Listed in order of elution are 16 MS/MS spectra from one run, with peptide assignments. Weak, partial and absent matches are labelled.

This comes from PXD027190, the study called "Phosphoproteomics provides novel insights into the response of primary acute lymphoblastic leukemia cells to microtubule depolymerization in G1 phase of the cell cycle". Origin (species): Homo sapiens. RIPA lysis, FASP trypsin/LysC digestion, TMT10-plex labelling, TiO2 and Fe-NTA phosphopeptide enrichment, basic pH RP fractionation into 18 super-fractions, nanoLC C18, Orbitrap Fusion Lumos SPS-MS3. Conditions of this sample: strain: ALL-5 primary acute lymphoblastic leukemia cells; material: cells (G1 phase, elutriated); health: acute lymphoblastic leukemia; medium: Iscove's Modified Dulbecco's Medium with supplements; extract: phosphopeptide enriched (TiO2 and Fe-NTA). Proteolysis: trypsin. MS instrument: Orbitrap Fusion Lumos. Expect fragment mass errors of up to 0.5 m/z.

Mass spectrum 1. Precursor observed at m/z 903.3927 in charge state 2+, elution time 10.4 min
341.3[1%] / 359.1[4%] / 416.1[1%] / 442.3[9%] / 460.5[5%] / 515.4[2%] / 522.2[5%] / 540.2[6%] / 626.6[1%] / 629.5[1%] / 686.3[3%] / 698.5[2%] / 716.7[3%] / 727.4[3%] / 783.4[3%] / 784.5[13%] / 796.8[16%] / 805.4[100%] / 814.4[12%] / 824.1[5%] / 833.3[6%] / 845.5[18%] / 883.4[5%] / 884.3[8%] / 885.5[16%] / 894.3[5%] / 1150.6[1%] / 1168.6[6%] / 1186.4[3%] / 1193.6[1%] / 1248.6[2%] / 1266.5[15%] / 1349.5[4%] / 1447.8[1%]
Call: (tmt)-ERPS(ph)SREDTPS(ph)R
Probability: 40%
Could also be: (tmt)-ERPSS(ph)REDTPS(ph)R, 35%; (tmt)-ERPSS(ph)REDT(ph)PSR, 10%; (tmt)-ERPS(ph)SREDT(ph)PSR, 5%
Positional isomers that this scan does not fully resolve.
Measured neutral mass: 1804.771 Da
What each peak is for the leading candidate: [(341.3, "y3-H3PO4"), (359.1, "b1"), (442.3, "y4-H3PO4"), (522.2, "y4-H2O"), (540.2, "y4"), (686.3, "y6-H3PO4"), (784.5, "y6"), (894.3, "precursor-H2O^2"), (1168.6, "b8-H3PO4"), (1193.6, "y10-H3PO4"), (1248.6, "b8-H2O"), (1266.5, "b8")]

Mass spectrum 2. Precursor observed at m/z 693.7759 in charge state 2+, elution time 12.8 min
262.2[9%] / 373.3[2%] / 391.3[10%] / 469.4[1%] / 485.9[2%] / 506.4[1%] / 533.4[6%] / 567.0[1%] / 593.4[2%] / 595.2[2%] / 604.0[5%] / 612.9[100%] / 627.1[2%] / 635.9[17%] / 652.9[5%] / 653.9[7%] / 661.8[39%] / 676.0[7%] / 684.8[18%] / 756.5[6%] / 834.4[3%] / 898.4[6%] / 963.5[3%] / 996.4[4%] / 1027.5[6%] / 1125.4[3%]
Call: (tmt)-SM(ox)S(ph)YSDESR
Probability: 60%
Could also be: (tmt)-S(ph)M(ox)SYSDESR, 35%
Positional isomers that this scan does not fully resolve.
Measured neutral mass: 1385.537 Da
What each peak is for the leading candidate: [(262.2, "y2"), (373.3, "y3-H2O"), (391.3, "y3"), (533.4, "b3-H3PO4"), (684.8, "precursor-H2O^2"), (756.5, "y6"), (898.4, "b6-H3PO4"), (996.4, "b6"), (1027.5, "b7-H3PO4"), (1125.4, "b7")]

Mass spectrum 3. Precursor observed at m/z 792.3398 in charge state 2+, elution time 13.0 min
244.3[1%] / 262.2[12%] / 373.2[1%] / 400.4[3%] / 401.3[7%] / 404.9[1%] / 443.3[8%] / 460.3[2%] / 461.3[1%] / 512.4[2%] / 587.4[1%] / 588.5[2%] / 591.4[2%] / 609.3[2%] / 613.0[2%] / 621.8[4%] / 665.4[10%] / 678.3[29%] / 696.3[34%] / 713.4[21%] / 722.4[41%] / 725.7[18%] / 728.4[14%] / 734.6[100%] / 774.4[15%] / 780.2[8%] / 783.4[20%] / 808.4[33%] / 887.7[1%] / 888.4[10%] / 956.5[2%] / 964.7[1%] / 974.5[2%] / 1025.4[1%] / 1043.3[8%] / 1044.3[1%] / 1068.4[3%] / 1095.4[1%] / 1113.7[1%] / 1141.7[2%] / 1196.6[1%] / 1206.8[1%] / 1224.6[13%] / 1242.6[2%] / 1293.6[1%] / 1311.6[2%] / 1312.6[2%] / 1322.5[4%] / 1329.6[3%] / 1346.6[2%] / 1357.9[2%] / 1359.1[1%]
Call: (tmt)-GRS(ph)YDSSMESR
Probability: 80%
Could also be: (tmt)-GRSYDSSMES(ph)R, 10%; (tmt)-GRSYDS(ph)SMESR, 5%
Positional isomers that this scan does not fully resolve.
Measured neutral mass: 1582.665 Da
What each peak is for the leading candidate: [(262.2, "y2"), (443.3, "b2"), (512.4, "b3-H3PO4"), (678.3, "y6-H2O"), (696.3, "y6"), (783.4, "precursor-H2O^2"), (888.4, "b5"), (1043.3, "y9-H3PO4"), (1044.3, "y9-H3PO4 13C"), (1224.6, "b9-H3PO4"), (1311.6, "b10-H3PO4"), (1312.6, "b10-H3PO4 13C"), (1322.5, "b9")]

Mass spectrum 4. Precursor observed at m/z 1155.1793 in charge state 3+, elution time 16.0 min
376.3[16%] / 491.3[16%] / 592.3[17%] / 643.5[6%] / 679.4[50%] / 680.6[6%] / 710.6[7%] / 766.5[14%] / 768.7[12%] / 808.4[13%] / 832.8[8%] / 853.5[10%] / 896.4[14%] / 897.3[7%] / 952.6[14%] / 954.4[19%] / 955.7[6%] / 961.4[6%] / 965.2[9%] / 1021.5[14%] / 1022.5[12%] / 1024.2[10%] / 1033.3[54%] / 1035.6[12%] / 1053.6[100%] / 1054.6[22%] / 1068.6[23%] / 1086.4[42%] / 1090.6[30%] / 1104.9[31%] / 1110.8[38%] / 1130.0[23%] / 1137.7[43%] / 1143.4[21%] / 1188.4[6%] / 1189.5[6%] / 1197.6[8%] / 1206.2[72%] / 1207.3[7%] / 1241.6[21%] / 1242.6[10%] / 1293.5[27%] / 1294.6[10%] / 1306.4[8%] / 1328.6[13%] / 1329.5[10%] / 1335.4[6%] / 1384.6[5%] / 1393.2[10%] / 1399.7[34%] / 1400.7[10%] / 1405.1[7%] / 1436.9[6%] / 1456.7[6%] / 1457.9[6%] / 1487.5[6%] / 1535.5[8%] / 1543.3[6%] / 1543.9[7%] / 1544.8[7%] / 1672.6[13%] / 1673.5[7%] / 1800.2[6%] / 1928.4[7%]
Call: (tmt)-SSSTSSSTVTSSAGSEQQNQSSS(ph)GSESTDK(tmt)
Probability: 75%
Could also be: (tmt)-SSSTSSSTVTSSAGSEQQNQSS(ph)SGSESTDK(tmt), 15%; (tmt)-SSSTSSSTVTSSAGSEQQNQS(ph)SSGSESTDK(tmt), 5%
Positional isomers that this scan does not fully resolve.
Measured neutral mass: 3462.516 Da
What each peak is for the leading candidate: [(376.3, "y1"), (491.3, "y2 or b3"), (592.3, "y3 or b4"), (679.4, "y4"), (680.6, "y4 13C"), (766.5, "b6"), (768.7, "y12^2"), (808.4, "y5"), (853.5, "b7"), (896.4, "y14^2"), (952.6, "y7 or y15-NH3^2"), (954.4, "b8"), (965.2, "b18^2"), (1021.5, "y8-H3PO4"), (1022.5, "y8-H3PO4 13C"), (1033.3, "y17^2"), (1035.6, "b9-H2O"), (1053.6, "b9"), (1054.6, "b9 13C"), (1068.6, "y18^2"), (1086.4, "b20^2"), (1189.5, "y9-NH3"), (1206.2, "y21^2"), (1241.6, "b11"), (1242.6, "b11 13C"), (1293.5, "y10"), (1294.6, "y10 13C"), (1306.4, "y23^2"), (1328.6, "b12 or b25^2"), (1393.2, "y25^2 or b26^2"), (1399.7, "b13"), (1400.7, "b13 13C"), (1456.7, "b14"), (1543.9, "b15")]

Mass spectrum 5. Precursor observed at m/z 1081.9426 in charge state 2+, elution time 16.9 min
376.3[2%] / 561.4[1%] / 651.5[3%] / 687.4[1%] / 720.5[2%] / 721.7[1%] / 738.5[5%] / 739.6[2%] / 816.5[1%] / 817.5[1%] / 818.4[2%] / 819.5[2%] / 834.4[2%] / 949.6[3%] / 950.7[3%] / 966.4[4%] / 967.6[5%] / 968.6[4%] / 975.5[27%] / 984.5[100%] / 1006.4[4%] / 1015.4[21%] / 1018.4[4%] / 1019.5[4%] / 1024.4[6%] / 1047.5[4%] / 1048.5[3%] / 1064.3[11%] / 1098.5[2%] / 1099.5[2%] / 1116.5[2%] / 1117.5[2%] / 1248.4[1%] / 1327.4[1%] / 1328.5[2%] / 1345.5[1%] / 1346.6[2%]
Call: (tmt)-ETTGSES(ph)DGGDS(ph)SSTK(tmt)
Probability: 50%
Could also be: (tmt)-ETTGS(ph)ESDGGDS(ph)SSTK(tmt), 10%; (tmt)-ETTGSES(ph)DGGDSS(ph)STK(tmt), 10%; (tmt)-ETTGSES(ph)DGGDSSS(ph)TK(tmt), 10%
Positional isomers that this scan does not fully resolve.
Measured neutral mass: 2161.871 Da
What each peak is for the leading candidate: [(376.3, "y1"), (651.5, "y4"), (720.5, "y5-H3PO4"), (818.4, "y5"), (949.6, "y8-H3PO4"), (984.5, "b7-NH3"), (1018.4, "b8-H3PO4"), (1047.5, "y8"), (1048.5, "y8 13C"), (1064.3, "y9-H3PO4"), (1098.5, "b8-H2O"), (1099.5, "b8-H2O 13C"), (1116.5, "b8"), (1117.5, "b8 13C")]

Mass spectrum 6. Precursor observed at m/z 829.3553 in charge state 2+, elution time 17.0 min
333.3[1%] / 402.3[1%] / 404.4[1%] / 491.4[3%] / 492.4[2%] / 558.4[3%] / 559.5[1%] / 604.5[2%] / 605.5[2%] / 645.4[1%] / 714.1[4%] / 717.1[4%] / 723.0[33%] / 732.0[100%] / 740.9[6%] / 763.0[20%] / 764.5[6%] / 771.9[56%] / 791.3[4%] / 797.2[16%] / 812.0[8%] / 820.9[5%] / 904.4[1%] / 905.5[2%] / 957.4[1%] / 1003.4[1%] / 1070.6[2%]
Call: (tmt)-ATSS(ph)SS(ph)GSLSATGR
Probability: 25%
Could also be: (tmt)-ATS(ph)SSS(ph)GSLSATGR, 20%; (tmt)-ATSS(ph)SSGS(ph)LSATGR, 15%; (tmt)-ATS(ph)SSSGS(ph)LSATGR, 10%
Positional isomers that this scan does not fully resolve.
Measured neutral mass: 1656.696 Da
What each peak is for the leading candidate: [(333.3, "y3"), (404.4, "y4"), (491.4, "y5"), (558.4, "b4-H3PO4"), (604.5, "y6"), (645.4, "b5-H3PO4"), (904.4, "y10-H3PO4")]

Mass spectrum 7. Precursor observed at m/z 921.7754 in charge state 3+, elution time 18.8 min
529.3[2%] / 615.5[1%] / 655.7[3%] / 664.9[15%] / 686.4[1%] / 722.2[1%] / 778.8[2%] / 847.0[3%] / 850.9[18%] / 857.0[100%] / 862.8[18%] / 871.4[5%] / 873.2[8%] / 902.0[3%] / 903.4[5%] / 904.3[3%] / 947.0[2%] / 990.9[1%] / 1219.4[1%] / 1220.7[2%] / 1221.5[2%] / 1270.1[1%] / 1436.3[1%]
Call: (tmt)-SRSGS(ph)S(ph)QELDVK(tmt)PSASPQER
Probability: 25%
Could also be: (tmt)-SRS(ph)GSS(ph)QELDVK(tmt)PSASPQER, 25%; (tmt)-S(ph)RSGSS(ph)QELDVK(tmt)PSASPQER, 15%; (tmt)-SRS(ph)GS(ph)SQELDVK(tmt)PSASPQER, 5%
Positional isomers that this scan does not fully resolve.
Measured neutral mass: 2762.304 Da
What each peak is for the leading candidate: [(529.3, "y4"), (664.9, "y10^2"), (686.4, "b5-H3PO4"), (778.8, "y12^2"), (871.4, "y8")]

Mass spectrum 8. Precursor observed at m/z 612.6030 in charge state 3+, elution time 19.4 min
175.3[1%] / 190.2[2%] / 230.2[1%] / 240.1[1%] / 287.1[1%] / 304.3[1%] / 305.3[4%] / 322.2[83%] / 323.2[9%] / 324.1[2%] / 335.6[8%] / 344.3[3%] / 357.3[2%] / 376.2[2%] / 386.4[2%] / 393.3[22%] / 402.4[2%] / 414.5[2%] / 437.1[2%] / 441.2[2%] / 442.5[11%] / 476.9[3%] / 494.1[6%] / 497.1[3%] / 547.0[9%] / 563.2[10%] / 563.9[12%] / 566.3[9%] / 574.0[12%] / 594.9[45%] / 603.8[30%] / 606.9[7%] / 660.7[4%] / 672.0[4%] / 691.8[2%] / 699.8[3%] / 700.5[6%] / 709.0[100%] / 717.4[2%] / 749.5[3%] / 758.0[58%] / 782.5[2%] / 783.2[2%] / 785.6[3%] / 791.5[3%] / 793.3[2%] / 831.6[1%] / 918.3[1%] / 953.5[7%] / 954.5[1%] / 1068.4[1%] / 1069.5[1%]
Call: (tmt)-RSQS(ph)DC(cam)GELGDFR
Probability: 55%
Could also be: (tmt)-RS(ph)QSDC(cam)GELGDFR, 45%
Positional isomers that this scan does not fully resolve.
Measured neutral mass: 1834.787 Da
What each peak is for the leading candidate: [(322.2, "y2"), (335.6, "b4-H3PO4^2"), (393.3, "b5-H3PO4^2"), (437.1, "y3"), (442.5, "b5^2"), (494.1, "y4"), (566.3, "b8-H3PO4^2"), (672.0, "b9^2"), (700.5, "b10^2"), (709.0, "b11-H3PO4^2"), (758.0, "b11^2"), (782.5, "b12-H3PO4^2"), (785.6, "b5-H3PO4"), (793.3, "y7"), (953.5, "y8"), (954.5, "y8 13C"), (1068.4, "y9"), (1069.5, "y9 13C")]

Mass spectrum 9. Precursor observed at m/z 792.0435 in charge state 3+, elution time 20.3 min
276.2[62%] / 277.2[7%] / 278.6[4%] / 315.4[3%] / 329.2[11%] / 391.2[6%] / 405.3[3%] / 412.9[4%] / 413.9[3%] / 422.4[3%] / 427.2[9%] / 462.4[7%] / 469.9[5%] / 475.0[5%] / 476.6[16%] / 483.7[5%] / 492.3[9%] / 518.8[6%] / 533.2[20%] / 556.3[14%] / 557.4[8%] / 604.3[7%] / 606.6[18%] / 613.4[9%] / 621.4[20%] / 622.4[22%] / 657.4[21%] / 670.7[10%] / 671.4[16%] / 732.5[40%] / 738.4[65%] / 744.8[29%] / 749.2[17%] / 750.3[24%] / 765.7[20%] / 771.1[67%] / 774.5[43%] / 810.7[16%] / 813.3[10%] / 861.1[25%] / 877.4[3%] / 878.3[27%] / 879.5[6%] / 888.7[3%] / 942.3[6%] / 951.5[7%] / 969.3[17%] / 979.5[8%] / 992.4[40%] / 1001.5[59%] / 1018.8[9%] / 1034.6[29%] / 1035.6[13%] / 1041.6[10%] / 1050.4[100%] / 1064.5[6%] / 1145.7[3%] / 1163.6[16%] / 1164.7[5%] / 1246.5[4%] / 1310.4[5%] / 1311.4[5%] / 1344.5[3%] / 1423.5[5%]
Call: (tmt)-RTS(ph)TPVIM(ox)EGVQEETDTR
Probability: 50%
Could also be: (tmt)-RTST(ph)PVIM(ox)EGVQEETDTR, 35%; (tmt)-RT(ph)STPVIM(ox)EGVQEETDTR, 10%
Positional isomers that this scan does not fully resolve.
Measured neutral mass: 2373.109 Da
What each peak is for the leading candidate: [(276.2, "y2"), (278.6, "b3-H3PO4^2"), (329.2, "b4-H3PO4^2"), (391.2, "y3"), (427.2, "b6-H3PO4^2 or b5^2"), (476.6, "b6^2"), (483.7, "b7-H3PO4^2"), (492.3, "y4"), (533.2, "b7^2"), (556.3, "b3-H3PO4"), (604.3, "y5-NH3"), (606.6, "b8^2"), (621.4, "y5"), (657.4, "b4-H3PO4"), (670.7, "b9^2"), (738.4, "b4-NH3"), (749.2, "b11^2"), (750.3, "y6"), (810.7, "y14^2"), (813.3, "b12^2"), (861.1, "y15^2"), (877.4, "b13^2"), (878.3, "y7"), (951.5, "b6"), (992.4, "b15^2"), (1034.6, "y9"), (1035.6, "y9 13C"), (1050.4, "b16^2"), (1064.5, "b7"), (1163.6, "y10"), (1164.7, "y10 13C"), (1310.4, "y11"), (1311.4, "y11 13C"), (1423.5, "y12")]

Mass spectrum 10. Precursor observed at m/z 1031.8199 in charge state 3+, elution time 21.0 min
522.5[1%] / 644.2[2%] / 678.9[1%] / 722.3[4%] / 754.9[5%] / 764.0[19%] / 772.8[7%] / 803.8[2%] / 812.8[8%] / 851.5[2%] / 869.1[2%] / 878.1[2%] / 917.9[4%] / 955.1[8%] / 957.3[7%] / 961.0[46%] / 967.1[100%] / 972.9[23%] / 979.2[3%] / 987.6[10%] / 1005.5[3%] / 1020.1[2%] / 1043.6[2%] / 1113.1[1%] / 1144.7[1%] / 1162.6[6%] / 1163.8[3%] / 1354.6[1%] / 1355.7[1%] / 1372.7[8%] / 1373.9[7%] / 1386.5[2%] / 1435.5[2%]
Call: (tmt)-LREQGTESRS(ph)ST(ph)PLPTISSSAENTR
Probability: 20%
Could also be: (tmt)-LREQGTESRSS(ph)T(ph)PLPTISSSAENTR, 20%; (tmt)-LREQGTES(ph)RSST(ph)PLPTISSSAENTR, 15%; (tmt)-LREQGTES(ph)RS(ph)STPLPTISSSAENTR, 10%
Positional isomers that this scan does not fully resolve.
Measured neutral mass: 3092.438 Da
What each peak is for the leading candidate: [(1043.6, "b7"), (1162.6, "y11"), (1163.8, "y11 13C"), (1372.7, "y13")]

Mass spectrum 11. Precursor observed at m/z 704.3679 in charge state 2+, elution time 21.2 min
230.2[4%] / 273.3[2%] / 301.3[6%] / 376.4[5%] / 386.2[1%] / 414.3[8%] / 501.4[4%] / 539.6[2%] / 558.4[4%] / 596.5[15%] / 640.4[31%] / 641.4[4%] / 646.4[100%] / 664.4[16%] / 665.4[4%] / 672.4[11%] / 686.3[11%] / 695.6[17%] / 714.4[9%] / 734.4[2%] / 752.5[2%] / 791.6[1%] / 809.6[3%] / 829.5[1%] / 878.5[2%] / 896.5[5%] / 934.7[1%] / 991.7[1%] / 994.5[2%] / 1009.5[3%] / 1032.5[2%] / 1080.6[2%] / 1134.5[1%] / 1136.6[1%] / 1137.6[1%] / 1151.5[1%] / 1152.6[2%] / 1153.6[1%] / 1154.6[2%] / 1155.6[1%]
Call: (tmt)-ALSGSS(ph)GYK(tmt)
Probability: 75%
Could also be: (tmt)-ALSGS(ph)SGYK(tmt), 25%
Positional isomers that this scan does not fully resolve.
Measured neutral mass: 1406.721 Da
What each peak is for the leading candidate: [(273.3, "a1"), (301.3, "b1"), (376.4, "y1"), (414.3, "b2"), (501.4, "b3"), (558.4, "b4"), (596.5, "y3"), (695.6, "precursor-H2O^2"), (714.4, "b6-H3PO4"), (752.5, "y5-H3PO4"), (809.6, "y6-H3PO4"), (896.5, "y7-H3PO4"), (994.5, "y7"), (1009.5, "y8-H3PO4"), (1032.5, "b8")]

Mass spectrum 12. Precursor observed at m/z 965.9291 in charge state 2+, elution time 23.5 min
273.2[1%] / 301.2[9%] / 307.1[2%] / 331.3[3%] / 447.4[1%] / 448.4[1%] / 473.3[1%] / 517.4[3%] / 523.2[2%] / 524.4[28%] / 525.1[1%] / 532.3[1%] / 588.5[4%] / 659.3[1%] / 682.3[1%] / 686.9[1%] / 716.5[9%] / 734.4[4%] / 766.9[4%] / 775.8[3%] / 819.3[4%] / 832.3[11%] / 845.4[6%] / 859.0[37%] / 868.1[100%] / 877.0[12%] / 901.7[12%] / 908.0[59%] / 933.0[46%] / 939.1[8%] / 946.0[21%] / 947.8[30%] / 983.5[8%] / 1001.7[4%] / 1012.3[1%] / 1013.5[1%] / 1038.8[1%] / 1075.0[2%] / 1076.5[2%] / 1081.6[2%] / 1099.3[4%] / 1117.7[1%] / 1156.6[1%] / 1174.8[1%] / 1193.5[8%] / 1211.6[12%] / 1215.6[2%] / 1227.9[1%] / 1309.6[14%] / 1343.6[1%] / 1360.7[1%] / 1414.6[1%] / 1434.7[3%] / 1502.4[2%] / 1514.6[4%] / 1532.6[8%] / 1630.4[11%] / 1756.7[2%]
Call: (tmt)-APGS(ph)PLSS(ph)EGAAGEGVR
Probability: 75%
Could also be: (tmt)-APGS(ph)PLS(ph)SEGAAGEGVR, 20%
Positional isomers that this scan does not fully resolve.
Measured neutral mass: 1929.844 Da
What each peak is for the leading candidate: [(301.2, "b1"), (331.3, "y3"), (517.4, "y5"), (524.4, "b4-H3PO4"), (588.5, "y6"), (659.3, "y7"), (716.5, "y8"), (734.4, "b6-H3PO4"), (766.9, "y16-H3PO4^2"), (832.3, "b6"), (845.4, "y9"), (901.7, "b7-H2O"), (1001.7, "y11-H3PO4"), (1099.3, "y11"), (1211.6, "y13-H3PO4"), (1309.6, "y13"), (1343.6, "b11"), (1414.6, "b12"), (1532.6, "y16-H3PO4"), (1630.4, "y16"), (1756.7, "b16")]

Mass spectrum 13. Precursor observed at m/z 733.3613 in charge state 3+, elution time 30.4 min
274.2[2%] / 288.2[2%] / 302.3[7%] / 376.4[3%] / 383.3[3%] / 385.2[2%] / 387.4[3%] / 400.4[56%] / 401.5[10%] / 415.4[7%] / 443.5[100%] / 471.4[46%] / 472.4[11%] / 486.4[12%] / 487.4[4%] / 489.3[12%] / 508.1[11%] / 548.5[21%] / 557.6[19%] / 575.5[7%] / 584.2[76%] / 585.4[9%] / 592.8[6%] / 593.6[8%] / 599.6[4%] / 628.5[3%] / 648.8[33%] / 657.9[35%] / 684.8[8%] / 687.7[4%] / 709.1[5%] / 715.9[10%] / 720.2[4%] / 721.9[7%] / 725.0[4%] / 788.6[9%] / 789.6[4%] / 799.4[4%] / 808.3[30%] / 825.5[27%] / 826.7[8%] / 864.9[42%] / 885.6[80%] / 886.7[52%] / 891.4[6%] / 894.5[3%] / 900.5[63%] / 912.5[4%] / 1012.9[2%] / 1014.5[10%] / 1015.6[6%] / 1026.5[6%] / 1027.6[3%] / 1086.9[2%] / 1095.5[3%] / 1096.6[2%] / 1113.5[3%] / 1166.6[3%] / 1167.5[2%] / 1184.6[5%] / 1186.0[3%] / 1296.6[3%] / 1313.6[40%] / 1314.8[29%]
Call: (tmt)-TS(ph)LDVSNSAEPGFLAPGAR
Probability: 95%
Could also be: none in contention
Modified residues: a TMT 6/10/11-plex tag on the N-terminus and phosphorylation on S2
Elemental formula: C89[13C]4H150N24[15N]O34P
Matched intensity: 66%
Measured neutral mass: 2197.062 Da
What each peak is: [(383.3, "y4-NH3"), (400.4, "y4"), (401.5, "y4 13C"), (443.5, "y9^2"), (471.4, "y5"), (472.4, "y5 13C"), (508.1, "y10^2"), (557.6, "b8^2"), (584.2, "y6 or b9-H2O^2"), (592.8, "b9^2"), (628.5, "b4-H3PO4"), (687.7, "y14^2"), (788.6, "y8"), (789.6, "y8 13C"), (808.3, "b13^2"), (825.5, "b5"), (826.7, "b5 13C"), (885.6, "y9"), (886.7, "y9 13C"), (894.5, "b6-H2O"), (912.5, "b6"), (1014.5, "y10"), (1026.5, "b7"), (1027.6, "b7 13C"), (1086.9, "b9-H3PO4"), (1113.5, "b8"), (1166.6, "b9-H2O"), (1167.5, "b9-H2O 13C"), (1184.6, "b9"), (1313.6, "b10"), (1314.8, "b10 13C")]

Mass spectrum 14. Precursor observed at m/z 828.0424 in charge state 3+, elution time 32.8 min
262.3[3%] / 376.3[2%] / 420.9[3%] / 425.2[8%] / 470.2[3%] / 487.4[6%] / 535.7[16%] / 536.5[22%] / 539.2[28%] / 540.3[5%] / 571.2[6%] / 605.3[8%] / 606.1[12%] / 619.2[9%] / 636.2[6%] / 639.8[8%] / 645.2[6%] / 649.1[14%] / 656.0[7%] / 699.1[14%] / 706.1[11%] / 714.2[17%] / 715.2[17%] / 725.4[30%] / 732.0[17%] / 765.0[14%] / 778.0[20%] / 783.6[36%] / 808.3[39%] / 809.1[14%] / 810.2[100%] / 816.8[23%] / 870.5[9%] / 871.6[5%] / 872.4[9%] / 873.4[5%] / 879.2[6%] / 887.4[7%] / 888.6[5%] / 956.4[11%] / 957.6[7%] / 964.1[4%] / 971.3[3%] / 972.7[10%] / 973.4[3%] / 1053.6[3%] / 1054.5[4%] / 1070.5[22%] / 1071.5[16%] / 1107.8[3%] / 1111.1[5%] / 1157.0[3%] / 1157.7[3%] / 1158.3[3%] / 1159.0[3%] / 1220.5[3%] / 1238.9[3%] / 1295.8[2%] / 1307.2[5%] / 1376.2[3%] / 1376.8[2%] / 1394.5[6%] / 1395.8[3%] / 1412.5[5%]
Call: (tmt)-LGSPDSTS(ph)PSSSPTFWNYSR
Probability: 50%
Could also be: (tmt)-LGSPDSTSPSSS(ph)PTFWNYSR, 35%; (tmt)-LGSPDSTSPSS(ph)SPTFWNYSR, 5%; (tmt)-LGSPDSTSPS(ph)SSPTFWNYSR, 5%
Positional isomers that this scan does not fully resolve.
Measured neutral mass: 2481.105 Da
What each peak is for the leading candidate: [(262.3, "y2"), (425.2, "y3"), (535.7, "y8^2"), (539.2, "y4"), (540.3, "y4 13C"), (699.1, "b5"), (725.4, "y5"), (872.4, "y6"), (873.4, "y6 13C"), (887.4, "b7"), (956.4, "b8-H3PO4 or y7-NH3"), (972.7, "b16^2"), (973.4, "y7"), (1054.5, "b8"), (1070.5, "y8 or y19^2"), (1111.1, "b18^2"), (1157.7, "y9"), (1220.5, "b10-H2O"), (1412.5, "b12")]

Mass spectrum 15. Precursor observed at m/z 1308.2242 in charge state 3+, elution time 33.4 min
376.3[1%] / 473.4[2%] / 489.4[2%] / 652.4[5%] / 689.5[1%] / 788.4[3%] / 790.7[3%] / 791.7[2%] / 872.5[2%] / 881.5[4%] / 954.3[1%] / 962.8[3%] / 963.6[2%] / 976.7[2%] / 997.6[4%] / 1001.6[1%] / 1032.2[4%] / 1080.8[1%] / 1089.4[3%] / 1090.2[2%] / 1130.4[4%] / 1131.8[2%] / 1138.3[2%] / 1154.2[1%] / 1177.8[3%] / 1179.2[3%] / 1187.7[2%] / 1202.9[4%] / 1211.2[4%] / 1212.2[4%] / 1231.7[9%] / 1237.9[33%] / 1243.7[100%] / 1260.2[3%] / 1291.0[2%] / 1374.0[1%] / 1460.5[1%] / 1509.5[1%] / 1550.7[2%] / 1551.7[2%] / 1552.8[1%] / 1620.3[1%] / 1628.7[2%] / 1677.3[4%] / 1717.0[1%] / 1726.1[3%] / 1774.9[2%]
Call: (tmt)-QDRENEEGDTGNWYS(ph)S(ph)DEDEGGSSVTSILK(tmt)
Probability: 30%
Could also be: (tmt)-QDRENEEGDT(ph)GNWYS(ph)SDEDEGGSSVTSILK(tmt), 10%; (tmt)-QDRENEEGDTGNWY(ph)S(ph)SDEDEGGSSVTSILK(tmt), 10%; (tmt)-QDRENEEGDTGNWY(ph)SS(ph)DEDEGGSSVTSILK(tmt), 10%
Positional isomers that this scan does not fully resolve.
Measured neutral mass: 3921.651 Da
What each peak is for the leading candidate: [(473.4, "b2"), (489.4, "y2"), (790.7, "y5"), (791.7, "y5 13C"), (872.5, "b5"), (962.8, "b14^2"), (976.7, "y7"), (1001.6, "b6"), (1138.3, "b17-H3PO4^2"), (1177.8, "y10"), (1187.7, "b8"), (1202.9, "b18-H3PO4^2"), (1231.7, "y19^2"), (1260.2, "b19-H3PO4^2"), (1726.1, "y28^2")]

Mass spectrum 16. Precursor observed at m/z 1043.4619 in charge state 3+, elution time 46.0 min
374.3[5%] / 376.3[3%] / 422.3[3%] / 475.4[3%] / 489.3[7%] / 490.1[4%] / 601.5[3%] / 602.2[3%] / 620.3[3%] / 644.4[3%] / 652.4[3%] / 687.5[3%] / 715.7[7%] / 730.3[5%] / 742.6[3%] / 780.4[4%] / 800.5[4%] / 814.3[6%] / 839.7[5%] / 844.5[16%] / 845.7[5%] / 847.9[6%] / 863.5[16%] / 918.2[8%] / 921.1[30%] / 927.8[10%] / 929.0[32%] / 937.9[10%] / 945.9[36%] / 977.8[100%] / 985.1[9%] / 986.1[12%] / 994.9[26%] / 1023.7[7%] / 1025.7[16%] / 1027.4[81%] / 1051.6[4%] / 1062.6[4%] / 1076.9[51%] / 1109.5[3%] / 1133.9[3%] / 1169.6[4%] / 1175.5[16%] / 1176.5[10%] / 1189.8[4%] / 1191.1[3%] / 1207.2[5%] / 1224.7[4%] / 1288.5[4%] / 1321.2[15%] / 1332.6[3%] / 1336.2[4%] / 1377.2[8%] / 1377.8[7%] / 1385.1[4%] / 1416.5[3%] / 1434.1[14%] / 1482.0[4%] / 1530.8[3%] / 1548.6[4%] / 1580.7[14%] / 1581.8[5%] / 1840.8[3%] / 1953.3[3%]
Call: (tmt)-GSTEGS(ph)ESYEEDPYLVVNPNYLLED
Probability: 35%
Could also be: (tmt)-GSTEGSESY(ph)EEDPYLVVNPNYLLED, 30%; (tmt)-GSTEGSES(ph)YEEDPYLVVNPNYLLED, 25%
Positional isomers that this scan does not fully resolve.
Measured neutral mass: 3127.364 Da
What each peak is for the leading candidate: [(374.3, "b2"), (376.3, "y3"), (475.4, "b3"), (489.3, "y4"), (652.4, "y5"), (800.5, "a6"), (839.7, "b13^2"), (863.5, "y7"), (921.1, "b14^2"), (977.8, "b15^2 or y8"), (1027.4, "b16^2"), (1076.9, "b17^2 or y9"), (1109.5, "b9-H3PO4"), (1175.5, "y10"), (1176.5, "y10 13C"), (1377.2, "b22^2"), (1434.1, "b23^2"), (1580.7, "b12"), (1581.8, "b12 13C"), (1840.8, "b14")]